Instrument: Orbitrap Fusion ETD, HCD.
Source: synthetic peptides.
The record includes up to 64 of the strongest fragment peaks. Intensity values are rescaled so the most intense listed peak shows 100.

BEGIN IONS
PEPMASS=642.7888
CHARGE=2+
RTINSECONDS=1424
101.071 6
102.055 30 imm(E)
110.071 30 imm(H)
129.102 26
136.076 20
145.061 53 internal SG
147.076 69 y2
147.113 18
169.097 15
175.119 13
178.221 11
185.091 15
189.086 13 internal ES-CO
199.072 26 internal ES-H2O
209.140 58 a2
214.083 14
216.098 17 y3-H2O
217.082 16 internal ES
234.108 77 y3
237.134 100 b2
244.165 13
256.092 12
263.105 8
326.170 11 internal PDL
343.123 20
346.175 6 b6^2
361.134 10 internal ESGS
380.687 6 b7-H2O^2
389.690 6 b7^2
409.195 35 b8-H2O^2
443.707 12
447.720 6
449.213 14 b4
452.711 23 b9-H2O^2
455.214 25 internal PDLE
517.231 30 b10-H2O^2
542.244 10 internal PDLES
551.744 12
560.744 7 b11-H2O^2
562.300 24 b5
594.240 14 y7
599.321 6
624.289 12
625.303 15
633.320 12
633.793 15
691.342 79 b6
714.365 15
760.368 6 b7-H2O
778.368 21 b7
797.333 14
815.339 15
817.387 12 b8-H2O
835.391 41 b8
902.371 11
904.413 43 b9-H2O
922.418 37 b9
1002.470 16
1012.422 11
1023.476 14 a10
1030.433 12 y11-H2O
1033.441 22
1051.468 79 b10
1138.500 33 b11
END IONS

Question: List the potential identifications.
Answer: HVPDLESGSESGA, confident, 99%

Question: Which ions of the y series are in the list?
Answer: y2, y3 and y7.

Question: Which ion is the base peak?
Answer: Peak at m/z 237.134, assigned b2: the first 2 residues (HV), charge 1+.